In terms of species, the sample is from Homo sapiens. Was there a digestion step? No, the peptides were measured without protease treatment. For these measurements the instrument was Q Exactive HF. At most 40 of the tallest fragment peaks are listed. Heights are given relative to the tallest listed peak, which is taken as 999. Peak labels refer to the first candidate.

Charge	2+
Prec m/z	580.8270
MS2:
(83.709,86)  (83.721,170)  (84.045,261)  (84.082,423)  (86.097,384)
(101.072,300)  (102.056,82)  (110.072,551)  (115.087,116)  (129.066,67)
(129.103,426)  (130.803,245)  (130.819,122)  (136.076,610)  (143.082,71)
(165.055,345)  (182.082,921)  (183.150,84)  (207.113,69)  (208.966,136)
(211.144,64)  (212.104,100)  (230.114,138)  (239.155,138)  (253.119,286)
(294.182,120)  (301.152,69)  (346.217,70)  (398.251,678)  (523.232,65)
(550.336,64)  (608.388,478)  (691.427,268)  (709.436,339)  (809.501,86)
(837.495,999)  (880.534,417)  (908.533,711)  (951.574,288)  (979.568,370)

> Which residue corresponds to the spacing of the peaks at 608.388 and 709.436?
The residue mass of threonine (T) is 101.048, which matches the gap of 101.048.

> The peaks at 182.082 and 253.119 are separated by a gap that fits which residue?
Measured gap 71.037 versus residue mass 71.037: a match to alanine (A).

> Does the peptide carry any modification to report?
No, nothing to report.

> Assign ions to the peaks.
182.082 (y(1)); 253.119 (y(2)); 398.251 (b(3)); 608.388 (b(5)); 709.436 (b(6)); 837.495 (b(7)); 908.533 (b(8)); 979.568 (b(9)); 691.427 (b(6)-H2O); 346.217 (b(6)-H2O^2); 809.501 (a(7)); 880.534 (a(8)); 951.574 (a(9)); 115.087 (int. AA-CO); 143.082 (int. AA); 183.150 (int. PL-CO); 211.144 (int. PL); 212.104 (int. TQ-H2O); 230.114 (int. TQ); 301.152 (int. TQA); 84.045 (imm(Q-NH3)); 86.097 (imm(L/I)); 101.072 (imm(Q)); 136.076 (imm(Y))

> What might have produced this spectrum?
RLQPLTQAAY
Confidence: 99%